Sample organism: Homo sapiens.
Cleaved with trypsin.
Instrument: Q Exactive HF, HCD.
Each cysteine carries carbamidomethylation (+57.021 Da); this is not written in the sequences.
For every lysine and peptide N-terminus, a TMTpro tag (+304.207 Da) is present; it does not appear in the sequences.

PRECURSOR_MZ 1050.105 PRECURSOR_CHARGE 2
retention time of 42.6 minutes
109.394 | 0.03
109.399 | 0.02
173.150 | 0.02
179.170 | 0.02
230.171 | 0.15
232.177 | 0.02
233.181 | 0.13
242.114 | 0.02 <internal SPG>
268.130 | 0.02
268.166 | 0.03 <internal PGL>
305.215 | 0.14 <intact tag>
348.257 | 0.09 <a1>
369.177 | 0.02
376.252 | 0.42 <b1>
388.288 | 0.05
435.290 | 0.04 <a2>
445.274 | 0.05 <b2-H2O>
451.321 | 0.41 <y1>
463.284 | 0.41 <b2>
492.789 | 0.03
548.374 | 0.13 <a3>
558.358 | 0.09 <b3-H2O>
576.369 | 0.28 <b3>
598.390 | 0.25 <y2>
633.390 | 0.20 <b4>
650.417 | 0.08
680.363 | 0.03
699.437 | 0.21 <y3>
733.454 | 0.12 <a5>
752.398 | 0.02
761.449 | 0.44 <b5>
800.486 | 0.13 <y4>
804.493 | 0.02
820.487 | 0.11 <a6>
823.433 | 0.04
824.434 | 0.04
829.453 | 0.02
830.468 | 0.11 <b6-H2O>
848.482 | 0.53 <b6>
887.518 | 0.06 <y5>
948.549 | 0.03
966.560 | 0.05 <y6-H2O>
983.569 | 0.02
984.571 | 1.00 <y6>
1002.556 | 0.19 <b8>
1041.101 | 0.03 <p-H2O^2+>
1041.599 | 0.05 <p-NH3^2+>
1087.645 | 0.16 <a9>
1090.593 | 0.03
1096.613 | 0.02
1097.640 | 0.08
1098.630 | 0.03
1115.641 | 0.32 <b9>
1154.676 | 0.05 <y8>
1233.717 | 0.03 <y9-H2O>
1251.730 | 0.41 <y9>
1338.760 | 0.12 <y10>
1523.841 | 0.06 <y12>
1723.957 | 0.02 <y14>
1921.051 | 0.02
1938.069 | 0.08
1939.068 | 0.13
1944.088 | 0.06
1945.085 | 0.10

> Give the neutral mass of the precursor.
2098.195 Da, where the mass equals 2 times (m/z − 1.00728).

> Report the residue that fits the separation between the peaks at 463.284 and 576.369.
Observed 113.085, residue mass 113.084, matched to leucine or isoleucine (L/I).

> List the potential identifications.
ASIGQSPGLPSTTFK [confident, 99%]

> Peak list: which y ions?
y1, y2, y3, y4, y5, y6, y8, y9, y10, y12 and y14.

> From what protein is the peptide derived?
Regulation of nuclear pre-mRNA domain-containing protein 2 (RPRD2, Q5VT52), residues 609 to 623.

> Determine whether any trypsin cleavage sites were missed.
It has none.